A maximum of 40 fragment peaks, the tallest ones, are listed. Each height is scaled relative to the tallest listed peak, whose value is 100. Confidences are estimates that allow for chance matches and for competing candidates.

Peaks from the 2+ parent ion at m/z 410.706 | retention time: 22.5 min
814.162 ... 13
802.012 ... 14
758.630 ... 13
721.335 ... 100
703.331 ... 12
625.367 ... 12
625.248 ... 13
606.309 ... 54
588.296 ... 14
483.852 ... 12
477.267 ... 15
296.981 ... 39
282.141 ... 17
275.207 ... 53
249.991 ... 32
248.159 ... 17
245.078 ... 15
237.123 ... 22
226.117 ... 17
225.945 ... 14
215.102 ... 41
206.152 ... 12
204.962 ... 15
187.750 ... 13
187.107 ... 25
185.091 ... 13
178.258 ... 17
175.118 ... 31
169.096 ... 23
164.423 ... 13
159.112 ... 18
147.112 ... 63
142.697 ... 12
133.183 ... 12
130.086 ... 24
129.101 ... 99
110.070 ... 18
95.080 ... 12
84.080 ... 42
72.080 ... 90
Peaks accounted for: 721.34 is y6, 129.10 is y1-18, 72.08 is imm V, 147.11 is y1, 606.31 is y5, 275.21 is y2, 84.08 is imm K-17, 215.10 is b2, 187.11 is a2, 130.09 is y1-17, 245.08 is int DE, 477.27 is y4, 588.30 is y5-18, 703.33 is y6-18
ID: VDESDKK
Match confidence: confident
Monoisotopic mass: 819.3974 Da
Share of listed intensity explained: 59%
Bond coverage: 5 of 6
Neutral mass: 819.397 Da

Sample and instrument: Yeast (Saccharomyces cerevisiae) strains expressing HA-tagged Tom40 or a Tom40-18 variant were compared with a pdr5-deletion strain carrying the empty p426-ADH vector, four replicates each. The design likely probes proteins associated with the mitochondrial outer membrane translocase Tom40. Sample details: organism: Saccharomyces cerevisiae. Proteolysis was carried out with trypsin. Fragmentation by HCD.